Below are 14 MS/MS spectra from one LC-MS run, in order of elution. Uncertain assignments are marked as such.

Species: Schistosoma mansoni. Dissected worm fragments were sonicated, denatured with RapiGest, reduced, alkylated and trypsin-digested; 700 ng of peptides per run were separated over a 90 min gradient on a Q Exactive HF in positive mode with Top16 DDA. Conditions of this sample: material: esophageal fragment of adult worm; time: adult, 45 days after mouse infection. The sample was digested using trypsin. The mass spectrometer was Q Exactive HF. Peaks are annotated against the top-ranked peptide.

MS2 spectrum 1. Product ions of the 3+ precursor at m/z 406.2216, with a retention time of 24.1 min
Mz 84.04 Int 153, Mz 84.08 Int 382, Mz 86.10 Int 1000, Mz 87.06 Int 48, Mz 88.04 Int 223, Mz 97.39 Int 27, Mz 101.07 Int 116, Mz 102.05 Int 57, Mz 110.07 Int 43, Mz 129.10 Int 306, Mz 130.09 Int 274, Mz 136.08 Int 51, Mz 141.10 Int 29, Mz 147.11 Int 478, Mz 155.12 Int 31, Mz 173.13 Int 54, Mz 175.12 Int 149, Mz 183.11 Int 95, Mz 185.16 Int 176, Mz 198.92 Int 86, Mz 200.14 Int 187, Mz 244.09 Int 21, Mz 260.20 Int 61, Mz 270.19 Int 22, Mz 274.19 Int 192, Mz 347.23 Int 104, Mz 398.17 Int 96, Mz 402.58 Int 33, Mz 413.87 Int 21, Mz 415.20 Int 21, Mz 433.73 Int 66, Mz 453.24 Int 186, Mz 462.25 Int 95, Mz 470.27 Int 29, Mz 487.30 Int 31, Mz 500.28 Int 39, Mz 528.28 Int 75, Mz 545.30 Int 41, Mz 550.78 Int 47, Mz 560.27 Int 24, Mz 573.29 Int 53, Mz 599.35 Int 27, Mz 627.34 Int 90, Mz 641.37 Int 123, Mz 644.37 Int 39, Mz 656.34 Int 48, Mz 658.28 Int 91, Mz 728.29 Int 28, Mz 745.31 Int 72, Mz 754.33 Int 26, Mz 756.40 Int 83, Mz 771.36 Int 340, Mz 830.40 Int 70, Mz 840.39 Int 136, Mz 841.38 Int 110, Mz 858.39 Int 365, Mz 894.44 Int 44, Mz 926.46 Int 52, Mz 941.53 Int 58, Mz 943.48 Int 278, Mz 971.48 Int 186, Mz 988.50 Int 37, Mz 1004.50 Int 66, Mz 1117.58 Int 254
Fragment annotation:
147.11	y1
260.20	y2
347.23	y3
462.25	y4
1004.50	y8
1117.58	y9
627.34	b5
129.10	y1-H2O
130.09	y1-NH3
573.29	y5-NH3
550.78	y9-NH3^2
185.16	a2
599.35	a5
415.20	internal-REE
528.28	internal-LREE
84.04	immonium E-H2O
84.08	immonium K-NH3
86.10	immonium L/I
88.04	immonium D
101.07	immonium Q
102.05	immonium E
Call: VLREEQDSIK (99%)
Elemental formula: C51H89N15O19

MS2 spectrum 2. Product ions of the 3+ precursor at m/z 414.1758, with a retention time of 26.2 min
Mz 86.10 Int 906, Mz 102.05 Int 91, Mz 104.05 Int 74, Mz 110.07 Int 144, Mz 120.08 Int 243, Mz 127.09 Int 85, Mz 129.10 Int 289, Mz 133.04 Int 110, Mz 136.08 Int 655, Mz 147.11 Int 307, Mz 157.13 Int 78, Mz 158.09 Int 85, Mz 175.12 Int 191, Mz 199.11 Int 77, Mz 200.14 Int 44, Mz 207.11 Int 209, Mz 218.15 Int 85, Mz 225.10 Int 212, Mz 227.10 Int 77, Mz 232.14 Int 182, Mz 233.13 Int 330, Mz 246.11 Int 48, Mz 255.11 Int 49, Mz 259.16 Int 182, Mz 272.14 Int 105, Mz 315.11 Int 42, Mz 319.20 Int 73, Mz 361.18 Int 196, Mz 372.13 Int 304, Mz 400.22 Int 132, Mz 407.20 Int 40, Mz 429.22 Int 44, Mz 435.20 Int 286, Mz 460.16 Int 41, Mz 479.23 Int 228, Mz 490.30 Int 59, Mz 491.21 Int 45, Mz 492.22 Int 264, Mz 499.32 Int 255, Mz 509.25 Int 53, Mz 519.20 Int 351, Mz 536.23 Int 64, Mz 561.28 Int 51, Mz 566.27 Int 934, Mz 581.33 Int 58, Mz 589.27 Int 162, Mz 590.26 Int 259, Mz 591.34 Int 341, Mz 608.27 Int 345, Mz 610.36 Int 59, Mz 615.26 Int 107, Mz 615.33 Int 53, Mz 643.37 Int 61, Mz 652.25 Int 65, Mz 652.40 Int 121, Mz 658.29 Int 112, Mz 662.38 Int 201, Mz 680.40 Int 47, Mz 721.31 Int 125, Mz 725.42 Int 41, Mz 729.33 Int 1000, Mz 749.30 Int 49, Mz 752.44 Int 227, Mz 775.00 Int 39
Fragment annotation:
175.12	y1
232.14	y2
361.18	y3
492.22	y4
652.25	y5
272.14	b2
435.20	b3
589.27	b5
749.30	b6
158.09	y1-NH3
255.11	b2-NH3
407.20	a3
561.28	a5
721.31	a6
315.11	internal-PGC[Carbamidomethyl]
102.05	immonium E
104.05	immonium M
133.04	immonium C(cam)
136.08	immonium Y
Call: DRYPGC[Carbamidomethyl]MEGR (99%)
Elemental formula: C49H77N17O17S2
Apparently also in the isolation window: SHM[Oxidation]FIEC[Carbamidomethyl]TAK (3+), giving y1 147.11, y2 218.15, b2 225.10, y3 319.20, b3 372.13, y4 479.23, b4 519.20, y5 608.27

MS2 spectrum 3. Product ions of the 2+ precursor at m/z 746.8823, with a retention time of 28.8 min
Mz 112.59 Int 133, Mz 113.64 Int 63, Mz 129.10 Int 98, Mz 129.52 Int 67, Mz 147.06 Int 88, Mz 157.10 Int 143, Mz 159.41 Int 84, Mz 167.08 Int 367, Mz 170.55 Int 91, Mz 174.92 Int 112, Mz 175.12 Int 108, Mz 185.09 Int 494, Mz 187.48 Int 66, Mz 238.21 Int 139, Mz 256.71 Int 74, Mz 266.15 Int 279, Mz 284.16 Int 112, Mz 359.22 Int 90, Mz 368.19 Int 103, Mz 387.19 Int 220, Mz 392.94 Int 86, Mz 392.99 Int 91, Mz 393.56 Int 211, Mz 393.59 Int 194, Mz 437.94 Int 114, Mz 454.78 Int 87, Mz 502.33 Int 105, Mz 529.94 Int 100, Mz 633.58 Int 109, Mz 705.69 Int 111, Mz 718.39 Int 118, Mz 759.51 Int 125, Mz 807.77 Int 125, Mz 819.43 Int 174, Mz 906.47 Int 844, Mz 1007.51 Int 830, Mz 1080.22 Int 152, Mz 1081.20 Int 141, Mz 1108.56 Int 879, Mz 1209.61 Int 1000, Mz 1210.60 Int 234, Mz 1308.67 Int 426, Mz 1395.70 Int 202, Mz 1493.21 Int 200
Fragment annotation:
175.12	y1
718.39	y7
819.43	y8
906.47	y9
1007.51	y10
1108.56	y11
1209.61	y12
1308.67	y13
1395.70	y14
185.09	b2
284.16	b3
167.08	b2-H2O
266.15	b3-H2O
157.10	a2
Call: PSVTTTSTVNSSGVR (99%)
Elemental formula: C60H105N19O25

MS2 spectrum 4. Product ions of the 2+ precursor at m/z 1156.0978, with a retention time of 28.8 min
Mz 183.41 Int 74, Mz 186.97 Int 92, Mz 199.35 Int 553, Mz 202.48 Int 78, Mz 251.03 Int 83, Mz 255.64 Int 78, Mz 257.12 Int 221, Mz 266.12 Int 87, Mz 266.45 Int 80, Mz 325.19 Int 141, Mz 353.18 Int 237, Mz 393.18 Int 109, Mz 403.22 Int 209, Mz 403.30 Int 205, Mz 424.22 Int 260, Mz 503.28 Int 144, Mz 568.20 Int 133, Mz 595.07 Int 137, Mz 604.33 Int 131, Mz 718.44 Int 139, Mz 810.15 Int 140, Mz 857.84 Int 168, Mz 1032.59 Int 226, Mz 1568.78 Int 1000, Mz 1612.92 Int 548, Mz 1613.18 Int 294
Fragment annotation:
503.28	y4
604.33	y5
1568.78	y14
257.12	b2
353.18	b3-NH3
424.22	b4-NH3
Call: QQIASSKPVHDTSVTQTNIEK (60%)

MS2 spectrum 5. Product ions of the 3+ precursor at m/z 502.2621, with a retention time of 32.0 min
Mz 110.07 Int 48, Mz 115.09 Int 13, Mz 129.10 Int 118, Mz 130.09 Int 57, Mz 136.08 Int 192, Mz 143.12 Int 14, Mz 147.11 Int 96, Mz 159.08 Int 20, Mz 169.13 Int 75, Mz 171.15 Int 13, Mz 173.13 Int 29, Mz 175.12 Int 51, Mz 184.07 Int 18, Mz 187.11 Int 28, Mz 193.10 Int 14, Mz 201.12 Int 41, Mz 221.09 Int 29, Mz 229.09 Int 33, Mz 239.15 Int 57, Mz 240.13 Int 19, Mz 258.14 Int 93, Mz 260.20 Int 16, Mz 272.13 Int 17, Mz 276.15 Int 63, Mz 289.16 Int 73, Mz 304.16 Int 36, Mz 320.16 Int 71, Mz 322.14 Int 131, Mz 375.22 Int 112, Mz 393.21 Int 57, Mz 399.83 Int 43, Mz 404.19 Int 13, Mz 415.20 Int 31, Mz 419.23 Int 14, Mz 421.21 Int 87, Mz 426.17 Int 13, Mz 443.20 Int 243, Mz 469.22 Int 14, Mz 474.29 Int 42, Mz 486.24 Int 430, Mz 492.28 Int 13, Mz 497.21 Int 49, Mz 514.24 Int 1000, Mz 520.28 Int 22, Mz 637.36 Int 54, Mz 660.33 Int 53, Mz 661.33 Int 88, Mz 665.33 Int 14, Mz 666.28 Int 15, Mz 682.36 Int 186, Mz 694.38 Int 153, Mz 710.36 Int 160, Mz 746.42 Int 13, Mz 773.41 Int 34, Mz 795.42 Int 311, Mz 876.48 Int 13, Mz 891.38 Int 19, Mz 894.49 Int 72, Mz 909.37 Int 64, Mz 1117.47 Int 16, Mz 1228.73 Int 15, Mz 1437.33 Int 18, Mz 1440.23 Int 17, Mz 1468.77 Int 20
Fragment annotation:
147.11	y1
276.15	y2
375.22	y3
474.29	y4
637.36	y5
694.38	y6
795.42	y7
894.49	y8
272.13	b2
443.20	b4
514.24	b5
710.36	b7
129.10	y1-H2O
130.09	y1-NH3
258.14	y2-H2O
876.48	y8-H2O
426.17	b4-NH3
497.21	b5-NH3
415.20	a4
486.24	a5
682.36	a7
159.08	internal-TG
173.13	internal-VT-CO
193.10	internal-GY-CO
201.12	internal-VT
221.09	internal-GY
320.16	internal-GYV
322.14	internal-TGY
419.23	internal-GYVV
421.21	internal-VTGY
136.08	immonium Y
Call: RDGNAPVTGYVVEK (99%)
Elemental formula: C65H105N19O22

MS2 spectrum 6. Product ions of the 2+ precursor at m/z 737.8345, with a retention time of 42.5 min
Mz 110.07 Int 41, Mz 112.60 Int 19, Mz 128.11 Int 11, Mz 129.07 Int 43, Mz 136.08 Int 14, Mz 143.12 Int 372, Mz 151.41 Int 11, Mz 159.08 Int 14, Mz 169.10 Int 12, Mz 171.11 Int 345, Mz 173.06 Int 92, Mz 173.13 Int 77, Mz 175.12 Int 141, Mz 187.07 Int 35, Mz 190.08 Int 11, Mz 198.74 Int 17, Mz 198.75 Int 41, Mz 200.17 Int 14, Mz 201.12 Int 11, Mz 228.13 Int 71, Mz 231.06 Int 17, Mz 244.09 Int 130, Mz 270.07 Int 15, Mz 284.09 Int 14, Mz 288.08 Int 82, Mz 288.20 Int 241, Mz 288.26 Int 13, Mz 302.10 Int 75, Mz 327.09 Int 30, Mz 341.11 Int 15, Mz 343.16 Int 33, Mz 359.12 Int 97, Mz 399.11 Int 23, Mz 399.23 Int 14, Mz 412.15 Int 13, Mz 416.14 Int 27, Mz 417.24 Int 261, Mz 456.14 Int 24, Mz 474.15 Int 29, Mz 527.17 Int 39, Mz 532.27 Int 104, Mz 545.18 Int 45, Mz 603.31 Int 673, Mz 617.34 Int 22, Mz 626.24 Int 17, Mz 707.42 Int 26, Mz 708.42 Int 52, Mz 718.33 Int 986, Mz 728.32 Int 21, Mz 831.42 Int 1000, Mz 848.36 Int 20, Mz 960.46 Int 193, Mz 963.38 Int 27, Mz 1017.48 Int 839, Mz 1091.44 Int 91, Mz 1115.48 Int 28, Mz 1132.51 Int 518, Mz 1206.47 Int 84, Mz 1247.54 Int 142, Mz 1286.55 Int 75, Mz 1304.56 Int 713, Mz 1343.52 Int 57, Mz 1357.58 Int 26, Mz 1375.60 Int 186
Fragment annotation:
175.12	y1
288.20	y2
417.24	y3
532.27	y4
603.31	y5
718.33	y6
831.42	y7
960.46	y8
1017.48	y9
1132.51	y10
1247.54	y11
1304.56	y12
1375.60	y13
171.11	b2
228.13	b3
343.16	b4
399.23	y3-H2O
1115.48	y10-NH3
1286.55	y12-H2O
1357.58	y13-H2O
626.24	b7-H2O
143.12	a2
129.07	internal-AG
159.08	internal-GE-CO
173.06	internal-GD
187.07	internal-GE
231.06	internal-DD
244.09	internal-AGD
284.09	internal-DGE-H2O
288.08	internal-GDD
302.10	internal-DGE
359.12	internal-AGDD
Call: VAGDDGEIDADELR (99%)
Elemental formula: C59H95N17O27
Apparently also in the isolation window: SLQNLSNLHDGADDENSMPR (3+), giving b2 201.12, y7 848.36, y8 963.38, y10 1091.44, y11 1206.47, y12 1343.52

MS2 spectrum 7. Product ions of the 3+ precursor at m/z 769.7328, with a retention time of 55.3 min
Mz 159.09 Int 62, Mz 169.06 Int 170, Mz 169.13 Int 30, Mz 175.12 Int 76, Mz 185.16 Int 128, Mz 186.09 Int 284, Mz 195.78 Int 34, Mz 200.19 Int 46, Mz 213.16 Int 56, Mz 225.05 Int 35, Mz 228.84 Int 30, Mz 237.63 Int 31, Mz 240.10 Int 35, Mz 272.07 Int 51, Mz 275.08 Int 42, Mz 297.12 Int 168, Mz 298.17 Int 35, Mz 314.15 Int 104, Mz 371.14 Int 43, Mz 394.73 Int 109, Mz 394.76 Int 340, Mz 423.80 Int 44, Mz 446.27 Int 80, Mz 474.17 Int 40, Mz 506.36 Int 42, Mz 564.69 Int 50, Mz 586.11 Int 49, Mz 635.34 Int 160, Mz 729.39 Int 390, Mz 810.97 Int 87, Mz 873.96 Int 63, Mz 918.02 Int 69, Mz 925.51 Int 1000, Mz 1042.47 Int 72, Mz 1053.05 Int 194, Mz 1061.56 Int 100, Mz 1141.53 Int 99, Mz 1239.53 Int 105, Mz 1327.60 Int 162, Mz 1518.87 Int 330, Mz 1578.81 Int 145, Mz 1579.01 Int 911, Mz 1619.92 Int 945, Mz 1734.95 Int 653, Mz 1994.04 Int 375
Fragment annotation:
175.12	y1
446.27	y4
729.39	y7
925.51	y9
1518.87	y15
1619.92	y16
1734.95	y17
1994.04	y19
1061.56	y20^2
186.09	b2
314.15	b3
474.17	b4
1578.81	b15
1053.05	y20-NH3^2
169.06	b2-NH3
297.12	b3-NH3
Call: GQQC[Carbamidomethyl]VDTGGPIRIPVGPETLGR (90%)
Elemental formula: C97H163N31O32S
Apparently also in the isolation window: VIGEVDEYPDYIK (2+), giving b2 213.16, y5 635.34, y8 1042.47, y9 1141.53, y11 1327.60

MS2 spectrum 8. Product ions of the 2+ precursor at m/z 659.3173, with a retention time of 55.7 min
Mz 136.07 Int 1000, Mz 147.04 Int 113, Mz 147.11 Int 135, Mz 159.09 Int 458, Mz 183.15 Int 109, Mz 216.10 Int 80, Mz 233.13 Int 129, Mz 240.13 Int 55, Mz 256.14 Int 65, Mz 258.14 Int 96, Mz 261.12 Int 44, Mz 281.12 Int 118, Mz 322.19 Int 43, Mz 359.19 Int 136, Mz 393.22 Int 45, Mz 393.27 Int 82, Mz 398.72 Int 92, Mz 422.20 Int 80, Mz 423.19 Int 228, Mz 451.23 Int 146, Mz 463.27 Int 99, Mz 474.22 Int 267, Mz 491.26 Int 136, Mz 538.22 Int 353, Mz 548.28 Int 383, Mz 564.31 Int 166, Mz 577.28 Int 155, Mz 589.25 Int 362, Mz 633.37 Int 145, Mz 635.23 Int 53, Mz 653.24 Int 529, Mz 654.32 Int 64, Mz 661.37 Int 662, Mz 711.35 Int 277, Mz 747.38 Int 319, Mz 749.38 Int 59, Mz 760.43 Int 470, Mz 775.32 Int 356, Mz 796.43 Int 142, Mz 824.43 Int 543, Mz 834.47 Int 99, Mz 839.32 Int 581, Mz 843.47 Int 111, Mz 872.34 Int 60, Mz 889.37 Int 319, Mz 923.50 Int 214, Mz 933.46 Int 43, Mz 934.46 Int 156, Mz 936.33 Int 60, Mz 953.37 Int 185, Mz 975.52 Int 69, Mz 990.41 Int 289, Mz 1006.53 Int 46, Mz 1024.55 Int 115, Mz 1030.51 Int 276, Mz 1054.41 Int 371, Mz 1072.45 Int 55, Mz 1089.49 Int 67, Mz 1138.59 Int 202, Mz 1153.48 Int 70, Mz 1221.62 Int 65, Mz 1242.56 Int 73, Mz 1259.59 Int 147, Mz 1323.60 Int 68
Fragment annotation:
577.28	y4
747.38	y6
933.46	y7
1030.51	y8
159.09	immonium W
Call: ASEPWGIEC[Carbamidomethyl]LR (90%)
Elemental formula: C57H88N16O18S

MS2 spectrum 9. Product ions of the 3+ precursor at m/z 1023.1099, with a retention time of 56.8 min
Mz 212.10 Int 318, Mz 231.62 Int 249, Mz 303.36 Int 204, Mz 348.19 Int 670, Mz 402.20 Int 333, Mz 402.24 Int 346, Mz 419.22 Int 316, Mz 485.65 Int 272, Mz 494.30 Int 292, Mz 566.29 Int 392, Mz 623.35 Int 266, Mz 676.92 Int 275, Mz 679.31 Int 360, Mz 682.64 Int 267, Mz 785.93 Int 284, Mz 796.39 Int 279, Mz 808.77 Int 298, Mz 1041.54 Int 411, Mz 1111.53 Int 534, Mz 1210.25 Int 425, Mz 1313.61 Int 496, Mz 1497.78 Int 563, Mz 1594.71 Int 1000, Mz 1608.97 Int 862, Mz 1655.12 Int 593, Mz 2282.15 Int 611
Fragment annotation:
348.19	y3
419.22	y4
566.29	y5
796.39	y7
1111.53	y10
1594.71	y15
402.20	y4-NH3
679.31	b6-H2O
Call: TSFM[Oxidation]TISDPSDSSTPNANSSLDETFASNK (60%)

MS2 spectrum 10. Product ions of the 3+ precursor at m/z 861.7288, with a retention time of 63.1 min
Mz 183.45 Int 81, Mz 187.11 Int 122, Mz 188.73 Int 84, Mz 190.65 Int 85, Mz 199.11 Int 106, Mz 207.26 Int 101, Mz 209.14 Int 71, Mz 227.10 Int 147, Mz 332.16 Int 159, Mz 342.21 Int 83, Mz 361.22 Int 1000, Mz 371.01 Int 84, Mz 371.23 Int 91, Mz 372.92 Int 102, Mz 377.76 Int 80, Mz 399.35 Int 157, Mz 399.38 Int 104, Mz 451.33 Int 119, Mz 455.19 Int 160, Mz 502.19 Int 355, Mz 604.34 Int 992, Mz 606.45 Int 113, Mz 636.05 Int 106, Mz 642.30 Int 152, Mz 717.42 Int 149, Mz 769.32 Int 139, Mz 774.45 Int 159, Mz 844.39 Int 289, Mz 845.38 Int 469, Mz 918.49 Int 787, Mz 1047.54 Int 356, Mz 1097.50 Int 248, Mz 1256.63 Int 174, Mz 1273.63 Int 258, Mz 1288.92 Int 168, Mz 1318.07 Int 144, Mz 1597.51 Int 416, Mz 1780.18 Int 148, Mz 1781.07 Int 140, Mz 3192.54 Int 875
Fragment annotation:
604.34	y6
717.42	y7
774.45	y8
918.49	y10
1047.54	y11
1273.63	y13
332.16	b3
1256.63	y13-NH3
769.32	b7-NH3
455.19	internal-PNNE
Call: AIM[Oxidation]PNNEFFDDPEEGSGLGGTTLR (90%)
Elemental formula: C110H167N29O41S

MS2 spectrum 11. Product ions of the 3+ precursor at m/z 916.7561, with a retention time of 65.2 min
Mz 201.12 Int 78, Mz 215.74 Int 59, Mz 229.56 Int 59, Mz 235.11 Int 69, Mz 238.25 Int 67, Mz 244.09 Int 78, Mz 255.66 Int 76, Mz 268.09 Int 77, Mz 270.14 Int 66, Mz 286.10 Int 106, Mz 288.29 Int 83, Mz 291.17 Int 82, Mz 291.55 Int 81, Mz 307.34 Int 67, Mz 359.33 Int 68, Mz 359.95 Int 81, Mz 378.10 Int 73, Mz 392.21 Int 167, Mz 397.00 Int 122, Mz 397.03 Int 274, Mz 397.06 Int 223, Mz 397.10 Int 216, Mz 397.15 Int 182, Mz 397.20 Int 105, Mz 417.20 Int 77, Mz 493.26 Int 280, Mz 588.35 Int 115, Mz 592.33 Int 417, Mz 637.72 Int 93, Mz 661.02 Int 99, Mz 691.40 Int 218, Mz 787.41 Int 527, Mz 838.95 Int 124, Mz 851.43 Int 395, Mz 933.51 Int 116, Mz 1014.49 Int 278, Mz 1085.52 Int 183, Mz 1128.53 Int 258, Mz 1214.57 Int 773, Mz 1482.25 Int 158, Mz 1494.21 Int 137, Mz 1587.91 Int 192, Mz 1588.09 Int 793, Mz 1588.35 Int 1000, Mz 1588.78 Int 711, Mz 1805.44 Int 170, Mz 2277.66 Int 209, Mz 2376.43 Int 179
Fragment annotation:
291.17	y3
392.21	y4
493.26	y5
592.33	y6
691.40	y7
851.43	y8
1014.49	y9
1214.57	y11
417.20	b4
286.10	b3-H2O
Call: ESSLVASSTC[Carbamidomethyl]GLNEVEAYC[Carbamidomethyl]VVTTSGK (90%)
Elemental formula: C113H186N30O45S2

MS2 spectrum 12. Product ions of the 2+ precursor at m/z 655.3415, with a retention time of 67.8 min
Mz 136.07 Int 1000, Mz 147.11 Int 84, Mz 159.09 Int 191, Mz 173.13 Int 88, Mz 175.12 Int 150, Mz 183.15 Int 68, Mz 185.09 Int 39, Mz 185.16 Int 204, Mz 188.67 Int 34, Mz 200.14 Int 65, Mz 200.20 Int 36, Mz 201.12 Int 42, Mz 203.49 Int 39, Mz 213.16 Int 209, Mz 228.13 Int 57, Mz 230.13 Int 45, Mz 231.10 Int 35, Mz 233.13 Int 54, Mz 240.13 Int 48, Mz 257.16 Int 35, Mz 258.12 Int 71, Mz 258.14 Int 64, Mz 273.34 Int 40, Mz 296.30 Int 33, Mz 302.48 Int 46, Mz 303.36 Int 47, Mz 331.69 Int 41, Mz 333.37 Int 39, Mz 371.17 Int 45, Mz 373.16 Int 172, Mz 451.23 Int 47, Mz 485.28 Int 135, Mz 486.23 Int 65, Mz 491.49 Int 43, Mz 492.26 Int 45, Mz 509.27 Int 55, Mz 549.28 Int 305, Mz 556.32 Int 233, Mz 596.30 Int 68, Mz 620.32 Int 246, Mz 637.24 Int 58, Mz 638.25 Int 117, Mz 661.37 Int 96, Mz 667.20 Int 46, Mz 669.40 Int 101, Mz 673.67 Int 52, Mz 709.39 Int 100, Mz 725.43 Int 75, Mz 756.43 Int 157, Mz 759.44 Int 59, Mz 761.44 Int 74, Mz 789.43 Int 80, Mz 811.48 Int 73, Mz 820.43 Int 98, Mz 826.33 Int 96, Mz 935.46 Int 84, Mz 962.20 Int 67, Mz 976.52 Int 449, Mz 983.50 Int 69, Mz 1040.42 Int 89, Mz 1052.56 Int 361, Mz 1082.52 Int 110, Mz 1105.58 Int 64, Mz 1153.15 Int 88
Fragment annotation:
147.11	y1
509.27	y4
596.30	y5
709.39	y6
1052.56	y9
258.12	b2
257.16	y2-H2O
258.14	y2-NH3
230.13	a2
159.09	immonium W
Call: AWTEILSSFQK (90%)
Elemental formula: C61H92N14O18

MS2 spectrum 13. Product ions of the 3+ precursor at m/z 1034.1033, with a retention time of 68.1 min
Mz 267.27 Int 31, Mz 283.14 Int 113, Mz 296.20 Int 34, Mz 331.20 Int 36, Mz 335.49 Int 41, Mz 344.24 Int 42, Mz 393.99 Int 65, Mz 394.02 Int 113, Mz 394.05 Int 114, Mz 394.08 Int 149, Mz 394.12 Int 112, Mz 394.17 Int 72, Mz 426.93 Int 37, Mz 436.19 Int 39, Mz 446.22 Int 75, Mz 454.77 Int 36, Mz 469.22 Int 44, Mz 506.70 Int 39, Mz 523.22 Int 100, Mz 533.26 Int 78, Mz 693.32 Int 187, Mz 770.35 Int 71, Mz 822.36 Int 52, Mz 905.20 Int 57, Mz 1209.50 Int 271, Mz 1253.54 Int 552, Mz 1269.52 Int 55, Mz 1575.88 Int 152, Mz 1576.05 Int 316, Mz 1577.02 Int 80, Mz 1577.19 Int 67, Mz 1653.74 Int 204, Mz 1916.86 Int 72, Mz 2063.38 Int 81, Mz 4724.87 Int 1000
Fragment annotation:
436.19	y3
523.22	y4
693.32	y6
822.36	y7
1253.54	y11
770.35	b7
283.14	internal-PGQ
469.22	internal-PGQW
Call: SDVPGQWVGEIEEC[Carbamidomethyl]TC[Carbamidomethyl]PNGYEGLSC[Carbamidomethyl]EK (60%)

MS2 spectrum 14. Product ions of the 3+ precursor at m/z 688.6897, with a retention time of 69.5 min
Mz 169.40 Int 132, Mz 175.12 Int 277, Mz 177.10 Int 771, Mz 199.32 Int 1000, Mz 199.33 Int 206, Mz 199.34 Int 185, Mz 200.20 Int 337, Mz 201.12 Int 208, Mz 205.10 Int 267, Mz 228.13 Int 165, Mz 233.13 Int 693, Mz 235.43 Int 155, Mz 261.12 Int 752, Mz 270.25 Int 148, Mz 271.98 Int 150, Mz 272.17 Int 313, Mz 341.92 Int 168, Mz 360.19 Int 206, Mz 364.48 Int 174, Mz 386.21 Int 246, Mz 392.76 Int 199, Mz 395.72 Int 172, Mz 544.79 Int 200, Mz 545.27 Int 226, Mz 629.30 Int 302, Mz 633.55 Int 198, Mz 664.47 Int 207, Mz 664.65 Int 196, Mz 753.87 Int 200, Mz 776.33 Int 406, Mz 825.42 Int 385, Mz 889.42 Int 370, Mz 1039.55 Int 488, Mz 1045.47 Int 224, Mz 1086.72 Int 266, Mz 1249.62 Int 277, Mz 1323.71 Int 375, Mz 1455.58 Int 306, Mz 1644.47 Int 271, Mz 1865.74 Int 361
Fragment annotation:
175.12	y1
272.17	y2
386.21	y3
629.30	y5
776.33	y6
889.42	y7
825.42	y14^2
205.10	b2
1039.55	y9-CH4SO
177.10	a2
360.19	internal-PYV
545.27	internal-PYVGQ
Call: GFIPYVGQVTIIM[Oxidation]NENPR (90%)
Elemental formula: C93H146N24O27S